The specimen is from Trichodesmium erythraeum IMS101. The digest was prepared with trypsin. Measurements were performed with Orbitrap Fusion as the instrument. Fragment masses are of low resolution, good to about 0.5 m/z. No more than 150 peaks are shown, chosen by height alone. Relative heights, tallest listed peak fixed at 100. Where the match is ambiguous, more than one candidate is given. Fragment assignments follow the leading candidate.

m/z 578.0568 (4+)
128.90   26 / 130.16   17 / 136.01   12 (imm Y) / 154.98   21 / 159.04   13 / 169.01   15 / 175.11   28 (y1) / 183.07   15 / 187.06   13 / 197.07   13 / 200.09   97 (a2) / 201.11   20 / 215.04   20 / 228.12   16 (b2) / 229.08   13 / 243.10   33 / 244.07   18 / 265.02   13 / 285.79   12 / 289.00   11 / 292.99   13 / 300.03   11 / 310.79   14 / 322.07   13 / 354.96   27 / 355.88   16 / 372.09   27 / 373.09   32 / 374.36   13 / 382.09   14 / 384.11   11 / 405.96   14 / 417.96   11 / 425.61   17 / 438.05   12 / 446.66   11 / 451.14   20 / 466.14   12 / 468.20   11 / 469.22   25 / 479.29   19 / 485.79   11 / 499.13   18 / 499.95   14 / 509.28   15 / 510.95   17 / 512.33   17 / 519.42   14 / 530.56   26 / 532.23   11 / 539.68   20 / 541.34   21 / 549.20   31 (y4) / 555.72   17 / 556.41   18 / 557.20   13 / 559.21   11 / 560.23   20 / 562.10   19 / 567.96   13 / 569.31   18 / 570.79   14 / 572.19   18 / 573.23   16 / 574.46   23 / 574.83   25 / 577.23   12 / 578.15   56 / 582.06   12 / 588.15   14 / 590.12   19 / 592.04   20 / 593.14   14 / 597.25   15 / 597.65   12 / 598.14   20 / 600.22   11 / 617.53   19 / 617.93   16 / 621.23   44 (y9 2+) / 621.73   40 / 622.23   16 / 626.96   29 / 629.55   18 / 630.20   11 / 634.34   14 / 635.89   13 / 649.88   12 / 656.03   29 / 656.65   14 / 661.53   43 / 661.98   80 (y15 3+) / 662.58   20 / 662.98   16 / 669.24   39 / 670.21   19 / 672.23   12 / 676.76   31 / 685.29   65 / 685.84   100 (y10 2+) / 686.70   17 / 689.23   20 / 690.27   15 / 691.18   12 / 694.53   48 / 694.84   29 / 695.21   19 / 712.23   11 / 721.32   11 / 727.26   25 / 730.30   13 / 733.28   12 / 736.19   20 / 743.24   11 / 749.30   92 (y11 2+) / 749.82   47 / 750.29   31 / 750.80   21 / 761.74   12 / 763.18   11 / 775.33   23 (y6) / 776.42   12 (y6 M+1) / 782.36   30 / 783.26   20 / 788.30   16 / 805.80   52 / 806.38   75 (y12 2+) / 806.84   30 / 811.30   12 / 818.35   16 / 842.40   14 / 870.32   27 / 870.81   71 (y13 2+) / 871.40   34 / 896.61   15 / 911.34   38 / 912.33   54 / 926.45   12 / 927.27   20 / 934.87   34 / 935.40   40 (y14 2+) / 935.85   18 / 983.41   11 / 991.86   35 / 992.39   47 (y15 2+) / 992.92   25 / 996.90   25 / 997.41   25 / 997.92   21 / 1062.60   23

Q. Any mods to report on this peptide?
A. Modifications to report: none.

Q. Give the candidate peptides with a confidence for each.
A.
1. NLVNEELKQYFRPEFLNR (99%)

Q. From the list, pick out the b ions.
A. b2.

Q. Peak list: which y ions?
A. y1, y4, y6, y9, y10, y11, y12, y13, y14 and y15.